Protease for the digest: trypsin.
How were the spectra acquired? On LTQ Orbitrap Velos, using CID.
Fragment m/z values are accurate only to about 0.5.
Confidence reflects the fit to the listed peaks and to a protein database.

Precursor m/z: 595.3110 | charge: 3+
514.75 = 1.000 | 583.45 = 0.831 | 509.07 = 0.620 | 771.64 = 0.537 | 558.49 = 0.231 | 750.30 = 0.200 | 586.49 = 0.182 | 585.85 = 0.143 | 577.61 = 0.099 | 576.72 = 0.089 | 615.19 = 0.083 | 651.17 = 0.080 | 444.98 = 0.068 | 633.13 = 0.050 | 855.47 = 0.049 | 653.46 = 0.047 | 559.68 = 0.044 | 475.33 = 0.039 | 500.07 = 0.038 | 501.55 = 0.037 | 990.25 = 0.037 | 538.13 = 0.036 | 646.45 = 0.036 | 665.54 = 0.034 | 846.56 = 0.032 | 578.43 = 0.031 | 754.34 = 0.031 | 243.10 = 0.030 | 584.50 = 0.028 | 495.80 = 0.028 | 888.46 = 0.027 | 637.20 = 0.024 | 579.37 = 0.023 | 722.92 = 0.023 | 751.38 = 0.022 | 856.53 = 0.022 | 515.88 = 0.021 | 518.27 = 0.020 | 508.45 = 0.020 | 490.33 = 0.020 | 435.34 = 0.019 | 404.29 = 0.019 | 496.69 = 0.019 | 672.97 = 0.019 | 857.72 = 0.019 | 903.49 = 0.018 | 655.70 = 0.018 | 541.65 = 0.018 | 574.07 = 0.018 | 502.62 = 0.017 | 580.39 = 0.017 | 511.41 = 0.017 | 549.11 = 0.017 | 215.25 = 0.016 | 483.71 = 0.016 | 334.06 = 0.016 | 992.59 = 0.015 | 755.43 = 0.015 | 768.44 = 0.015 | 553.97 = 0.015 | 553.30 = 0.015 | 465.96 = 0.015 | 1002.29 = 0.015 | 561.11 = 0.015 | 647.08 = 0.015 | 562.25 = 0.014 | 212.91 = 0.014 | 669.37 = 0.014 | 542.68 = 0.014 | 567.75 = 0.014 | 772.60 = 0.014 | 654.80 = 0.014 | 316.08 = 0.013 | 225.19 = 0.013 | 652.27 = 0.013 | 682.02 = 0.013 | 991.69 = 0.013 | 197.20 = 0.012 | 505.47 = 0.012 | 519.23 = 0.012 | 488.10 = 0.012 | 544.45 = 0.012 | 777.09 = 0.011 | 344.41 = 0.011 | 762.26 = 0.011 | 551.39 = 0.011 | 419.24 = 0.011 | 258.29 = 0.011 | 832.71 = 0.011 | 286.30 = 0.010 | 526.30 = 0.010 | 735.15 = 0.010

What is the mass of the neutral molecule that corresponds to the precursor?
1782.911 Da, obtained as 3 × (m/z − 1.00728).

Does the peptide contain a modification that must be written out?
No.

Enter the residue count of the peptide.
Residues: 16.

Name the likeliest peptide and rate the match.
ELPDTLVKPSQTANDR (confidence 99%)

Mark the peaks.
243.10 b2
444.98 y8²⁺
475.33 y4
509.07 y9²⁺
514.75 y14³⁺
558.49 y10²⁺
615.19 y11²⁺
665.54 y12²⁺
722.92 y13²⁺
750.30 b7-H2O
751.38 b7-H2O isotope
771.64 y14²⁺
888.46 y8

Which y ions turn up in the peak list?
y4, y8, y9, y10, y11, y12, y13 and y14.

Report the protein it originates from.
Uncharacterized protein (BN1708_010496, A0A0G4KS37), residues 547 to 562 (other genes whose proteins hold it: 4).

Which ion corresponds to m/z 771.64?
The peak at m/z 771.64 belongs to y14²⁺, i.e. the last 14 residues (PDTLVKPSQTANDR), charge 2+.

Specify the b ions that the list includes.
b2.